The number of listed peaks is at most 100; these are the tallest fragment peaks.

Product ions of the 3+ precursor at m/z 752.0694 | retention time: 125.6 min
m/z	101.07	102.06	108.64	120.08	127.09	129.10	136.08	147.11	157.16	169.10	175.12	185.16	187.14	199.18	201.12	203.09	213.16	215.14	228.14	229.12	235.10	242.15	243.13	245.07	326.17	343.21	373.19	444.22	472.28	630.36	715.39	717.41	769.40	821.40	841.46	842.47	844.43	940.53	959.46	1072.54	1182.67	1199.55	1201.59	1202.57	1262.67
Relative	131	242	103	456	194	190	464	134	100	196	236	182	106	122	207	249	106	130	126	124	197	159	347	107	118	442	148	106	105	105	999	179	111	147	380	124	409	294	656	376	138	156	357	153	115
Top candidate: AMLQGLGAVVLEIDEPFQPAR
Conf.: confident
Modifications: none
Elemental formula: C101H164N26O30S
Calculated mass: 2253.1827 Da
Mass error: +1.6 ppm
Explained intensity: 70%
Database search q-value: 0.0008
Residues whose order the peaks leave open: A1-M2, L3-V9, P16-Q18, P19-A20
Peak annotations:
175.12 → y1
343.21 → y3
715.39 → y6
844.43 → y7
959.46 → y8
1072.54 → y9
1201.59 → y10
203.09 → b2
841.46 → b9
940.53 → b10
1182.67 → b12
169.10 → PA internal
185.16 → VL-CO internal
201.12 → ID-CO internal
213.16 → VL internal
215.14 → LE-CO internal
228.14 → GLG internal
229.12 → ID internal
242.15 → LQ internal
243.13 → LE internal
245.07 → DE internal
373.19 → MLQ internal
101.07 → Imm-Q
102.06 → Imm-E
120.08 → Imm-F

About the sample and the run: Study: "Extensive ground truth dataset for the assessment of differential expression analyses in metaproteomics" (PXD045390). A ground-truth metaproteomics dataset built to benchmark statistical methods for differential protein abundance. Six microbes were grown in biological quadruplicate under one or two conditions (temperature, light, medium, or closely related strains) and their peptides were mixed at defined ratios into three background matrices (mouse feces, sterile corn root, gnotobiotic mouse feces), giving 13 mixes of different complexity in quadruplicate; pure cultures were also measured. The protein sample was treated with trypsin for digestion. Setup: Orbitrap Exploris 480, HCD.